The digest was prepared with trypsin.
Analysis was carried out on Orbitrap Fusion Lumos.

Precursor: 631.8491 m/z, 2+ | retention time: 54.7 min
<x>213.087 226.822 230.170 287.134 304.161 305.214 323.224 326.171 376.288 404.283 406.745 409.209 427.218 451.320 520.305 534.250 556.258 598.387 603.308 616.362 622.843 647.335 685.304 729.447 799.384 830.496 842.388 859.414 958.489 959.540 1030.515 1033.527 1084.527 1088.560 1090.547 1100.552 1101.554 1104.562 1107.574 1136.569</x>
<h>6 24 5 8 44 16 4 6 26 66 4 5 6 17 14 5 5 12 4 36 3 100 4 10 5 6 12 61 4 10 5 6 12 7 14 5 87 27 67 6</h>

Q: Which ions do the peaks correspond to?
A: 304.161 is y2 +ER | 534.250 is y4 +TE | 647.335 is y5 +L | 859.414 is y7 +PD | 404.283 is b1 +[+304.2071]-V | 616.362 is b3 +PD | 729.447 is b4 +L | 830.496 is b5 +T | 959.540 is b6 +E | 287.134 is y2-NH3 | 842.388 is y7-NH3 | 376.288 is a1 | 622.843 is precursor-H2O++ | 213.087 is internal-PD | 326.171 is internal-PDL | 427.218 is internal-PDLT | 556.258 is internal-PDLTE | 685.304 is internal-PDLTEE | 305.214 is tag ion

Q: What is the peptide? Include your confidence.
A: [+304.2071]-VPDLTEER
Est. probability: 99%

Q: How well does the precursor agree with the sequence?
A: The calculated value is m/z 631.8492, and the resulting error is -0.2 ppm.

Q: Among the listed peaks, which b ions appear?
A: b1, b3, b4, b5 and b6.